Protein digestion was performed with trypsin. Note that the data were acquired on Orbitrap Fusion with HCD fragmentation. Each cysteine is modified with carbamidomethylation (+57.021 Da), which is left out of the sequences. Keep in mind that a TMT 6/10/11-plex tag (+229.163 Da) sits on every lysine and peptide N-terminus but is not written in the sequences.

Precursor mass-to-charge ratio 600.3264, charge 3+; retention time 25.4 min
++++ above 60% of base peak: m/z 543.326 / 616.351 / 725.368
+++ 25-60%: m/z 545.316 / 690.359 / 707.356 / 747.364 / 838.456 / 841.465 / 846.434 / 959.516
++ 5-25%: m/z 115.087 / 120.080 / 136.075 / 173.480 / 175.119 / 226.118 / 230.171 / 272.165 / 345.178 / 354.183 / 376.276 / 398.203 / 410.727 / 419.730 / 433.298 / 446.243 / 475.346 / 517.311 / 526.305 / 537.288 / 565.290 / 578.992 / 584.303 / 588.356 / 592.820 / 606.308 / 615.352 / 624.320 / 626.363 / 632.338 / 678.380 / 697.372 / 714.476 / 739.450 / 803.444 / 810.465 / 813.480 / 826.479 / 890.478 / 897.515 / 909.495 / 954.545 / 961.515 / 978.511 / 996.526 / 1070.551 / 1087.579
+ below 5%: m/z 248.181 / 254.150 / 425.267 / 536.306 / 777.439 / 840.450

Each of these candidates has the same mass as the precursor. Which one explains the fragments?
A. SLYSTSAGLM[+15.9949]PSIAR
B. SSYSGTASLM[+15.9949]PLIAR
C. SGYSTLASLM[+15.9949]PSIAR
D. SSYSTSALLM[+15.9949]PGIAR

C. Matched b and y ion counts: 6 for A, 1 for B, 13 for C and 1 for D.

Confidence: 0.99
Fragment annotation: [(543.326, "y5"), (725.368, "b5"), (707.356, "b5-H2O"), (690.359, "y6"), (838.456, "b6"), (978.511, "b8-H2O"), (626.363, "y6-CH4SO"), (826.479, "y8-CH4SO"), (890.478, "y8"), (909.495, "b7"), (897.515, "y9-CH4SO"), (996.526, "b8"), (961.515, "y9"), (578.992, "precursor-CH4SO³⁺"), (739.450, "y7-CH4SO"), (230.171, "whole tag"), (175.119, "y1"), (803.444, "y7"), (537.288, "b3"), (624.320, "b4"), (606.308, "b4-H2O"), (272.165, "y5²⁺"), (697.372, "a5"), (136.075, "imm(Y)")]